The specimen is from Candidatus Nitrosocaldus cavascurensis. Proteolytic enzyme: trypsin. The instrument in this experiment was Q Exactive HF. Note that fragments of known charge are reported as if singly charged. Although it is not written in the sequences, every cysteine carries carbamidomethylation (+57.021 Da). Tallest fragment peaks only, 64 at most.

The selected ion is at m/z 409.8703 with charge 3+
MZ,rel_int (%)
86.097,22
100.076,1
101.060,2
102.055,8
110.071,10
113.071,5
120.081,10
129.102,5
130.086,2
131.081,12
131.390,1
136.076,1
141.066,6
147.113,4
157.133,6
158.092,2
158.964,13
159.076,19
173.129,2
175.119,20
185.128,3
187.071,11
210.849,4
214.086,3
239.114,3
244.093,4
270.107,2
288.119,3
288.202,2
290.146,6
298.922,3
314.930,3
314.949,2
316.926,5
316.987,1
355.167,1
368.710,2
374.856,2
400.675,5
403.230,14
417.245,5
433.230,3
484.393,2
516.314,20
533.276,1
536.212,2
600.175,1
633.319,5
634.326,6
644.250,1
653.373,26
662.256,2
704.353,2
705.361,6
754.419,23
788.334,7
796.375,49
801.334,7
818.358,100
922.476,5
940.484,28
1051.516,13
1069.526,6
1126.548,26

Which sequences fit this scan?
TGEGETHLIDR, 99%

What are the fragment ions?
| m/z | ion |
|---|---|
| 940.48 | y8 |
| 653.37 | y5 |
| 1126.55 | y10 |
| 754.42 | y6 |
| 86.10 | imm(L/I) |
| 175.12 | y1 |
| 516.31 | y4 |
| 159.08 | b2 |
| 403.23 | y3 |
| 1051.52 | y9-H2O |
| 131.08 | a2 |
| 187.07 | GE internal |
| 110.07 | imm(H) |
| 102.06 | imm(E) |
| 1069.53 | y9 |
| 290.15 | y2 |
| 141.07 | b2-H2O |
| 922.48 | y8-H2O |
| 244.09 | GEG internal |
| 288.12 | b3 |
| 239.11 | TH internal |
| 433.23 | y7-H2O++ |
| 158.09 | y1-NH3 |
| 368.71 | y6-H2O++ |
| 270.11 | b3-H2O |